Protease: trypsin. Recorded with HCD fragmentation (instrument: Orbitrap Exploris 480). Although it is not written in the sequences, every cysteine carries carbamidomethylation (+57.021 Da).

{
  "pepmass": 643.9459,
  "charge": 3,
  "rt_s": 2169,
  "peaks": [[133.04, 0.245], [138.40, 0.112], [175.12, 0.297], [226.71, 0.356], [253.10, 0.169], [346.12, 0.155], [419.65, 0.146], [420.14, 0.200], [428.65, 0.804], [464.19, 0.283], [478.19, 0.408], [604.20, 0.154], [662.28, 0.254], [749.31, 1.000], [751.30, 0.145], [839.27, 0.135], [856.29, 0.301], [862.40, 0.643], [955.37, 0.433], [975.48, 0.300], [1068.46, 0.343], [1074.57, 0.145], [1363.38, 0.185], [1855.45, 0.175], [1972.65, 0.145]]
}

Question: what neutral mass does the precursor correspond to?
From (m/z − 1.00728) × 3 we get 1928.816 Da.

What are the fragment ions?
175.12 -> y(1) +R, 662.28 -> y(5), 749.31 -> y(6) +S, 862.40 -> y(7) +L, 975.48 -> y(8) +L, 346.12 -> b(3) +CGQ, 856.29 -> b(7), 428.65 -> b(7) 2+, 955.37 -> b(8) +V, 478.19 -> b(8) 2+, 1068.46 -> b(9) +L, 839.27 -> b(7)-NH3, 419.65 -> b(7)-H2O 2+, 420.14 -> b(7)-NH3 2+, 133.04 -> a(1), 253.10 -> int(HD)

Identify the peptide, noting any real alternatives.
CGQEEHDVLLSNEEDR 99%

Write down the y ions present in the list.
y1, y5, y6, y7 and y8.

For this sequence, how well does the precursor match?
A theoretical m/z of 643.9463 puts the error at -0.6 ppm.

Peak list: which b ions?
b3, b7, b8 and b9.